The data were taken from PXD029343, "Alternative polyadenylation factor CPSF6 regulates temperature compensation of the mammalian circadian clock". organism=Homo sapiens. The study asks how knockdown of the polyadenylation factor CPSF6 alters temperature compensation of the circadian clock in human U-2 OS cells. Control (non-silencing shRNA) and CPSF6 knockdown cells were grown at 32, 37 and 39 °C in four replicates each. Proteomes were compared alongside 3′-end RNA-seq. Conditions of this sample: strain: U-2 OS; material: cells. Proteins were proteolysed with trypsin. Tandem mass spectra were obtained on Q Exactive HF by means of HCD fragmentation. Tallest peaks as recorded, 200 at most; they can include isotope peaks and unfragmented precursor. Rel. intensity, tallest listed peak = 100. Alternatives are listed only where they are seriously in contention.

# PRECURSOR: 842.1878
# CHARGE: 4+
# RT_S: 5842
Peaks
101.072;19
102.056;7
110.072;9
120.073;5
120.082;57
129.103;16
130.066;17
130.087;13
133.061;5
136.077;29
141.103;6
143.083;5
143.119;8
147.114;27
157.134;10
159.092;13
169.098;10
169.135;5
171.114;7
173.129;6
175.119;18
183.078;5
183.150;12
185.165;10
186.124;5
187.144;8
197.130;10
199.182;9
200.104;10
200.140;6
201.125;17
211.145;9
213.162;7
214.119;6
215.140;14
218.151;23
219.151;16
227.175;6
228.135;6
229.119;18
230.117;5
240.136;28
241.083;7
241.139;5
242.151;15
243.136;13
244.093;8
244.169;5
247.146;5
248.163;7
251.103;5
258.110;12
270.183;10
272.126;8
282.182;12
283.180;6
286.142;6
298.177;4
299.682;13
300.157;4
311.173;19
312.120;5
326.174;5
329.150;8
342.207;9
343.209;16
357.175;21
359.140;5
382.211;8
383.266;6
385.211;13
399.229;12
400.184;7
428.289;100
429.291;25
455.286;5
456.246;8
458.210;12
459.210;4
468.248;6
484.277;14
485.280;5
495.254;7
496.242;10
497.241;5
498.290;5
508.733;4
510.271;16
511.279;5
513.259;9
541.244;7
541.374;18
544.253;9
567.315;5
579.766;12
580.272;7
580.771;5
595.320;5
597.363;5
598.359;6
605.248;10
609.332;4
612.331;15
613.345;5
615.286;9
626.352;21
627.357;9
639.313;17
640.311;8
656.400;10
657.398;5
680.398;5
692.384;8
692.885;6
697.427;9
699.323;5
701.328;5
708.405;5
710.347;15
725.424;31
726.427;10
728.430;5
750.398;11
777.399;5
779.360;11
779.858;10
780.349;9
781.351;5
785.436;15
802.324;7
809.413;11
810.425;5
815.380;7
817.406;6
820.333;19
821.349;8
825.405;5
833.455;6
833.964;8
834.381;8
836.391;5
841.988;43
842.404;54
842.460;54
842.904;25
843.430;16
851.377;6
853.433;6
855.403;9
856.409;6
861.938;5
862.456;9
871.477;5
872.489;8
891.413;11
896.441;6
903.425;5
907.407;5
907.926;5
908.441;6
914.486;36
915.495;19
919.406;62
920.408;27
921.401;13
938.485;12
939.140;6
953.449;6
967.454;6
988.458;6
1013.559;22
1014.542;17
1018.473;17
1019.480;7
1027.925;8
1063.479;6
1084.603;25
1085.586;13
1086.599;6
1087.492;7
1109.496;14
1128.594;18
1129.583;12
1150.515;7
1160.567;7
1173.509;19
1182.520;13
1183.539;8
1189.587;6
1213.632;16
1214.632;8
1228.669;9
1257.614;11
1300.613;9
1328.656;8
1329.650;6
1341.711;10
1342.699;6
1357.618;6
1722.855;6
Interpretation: IQDVGLVPM(ox)GGVM(ox)SGAVPAAAAQEAVEEDIPIAK, 99%
Elemental formula: C145H241N37O50S2
Precursor mass error: +9.7 ppm
From protein: Large ribosomal subunit protein bL12m (MRPL12, P52815)
Assignments: imm Q = 101.072, imm E = 102.056, y1-H2O = 129.103, y1-NH3 = 130.087, y1 = 147.114, y2-H2O = 200.140, y2-NH3 = 201.125, int(GGV) = 214.119, y2 = 218.151, int(GAV) = 228.135, int(PAA) = 240.136, int(PAA) M+1 = 241.139, b2 = 242.151, int(VGL) = 270.183, int(DVG) = 272.126, int(PIA) = 282.182, int(EAV) = 300.157, int(PAAA) = 311.173, int(DIP) = 326.174, b3 = 357.175, int(PM(ox)GG) = 359.140, int(PAAAA) = 382.211, int(DVGL) = 385.211, int(QDVG) = 400.184, y4 = 428.289, y4 M+1 = 429.291, b4 = 456.246, int(PM(ox)GGV) = 458.210, int(PM(ox)GGV) M+1 = 459.210, b5-H2O = 495.254, b5-NH3 = 496.242, b5-NH3 M+1 = 497.241, int(PAAAAQ) = 510.271, int(PAAAAQ) M+1 = 511.279, b5 = 513.259, y5 = 541.374, a6 = 598.359, int(PM(ox)GGVM(ox)) = 605.248, b6-NH3 = 609.332, b6 = 626.352, b6 M+1 = 627.357, y6 = 656.400, y6 M+1 = 657.398, a7 = 697.427, b7-NH3 = 708.405, b7 = 725.424, b7 M+1 = 726.427, y7 = 785.436, y17-NH3^2+ = 853.433, y17^2+ = 861.938, y8 = 914.486, y8 M+1 = 915.495, y19-NH3^2+ = 938.485, y9 = 1013.559, y10 = 1084.603, y11 = 1213.632, y11 M+1 = 1214.632, y12 = 1341.711, b18-H2O = 1722.855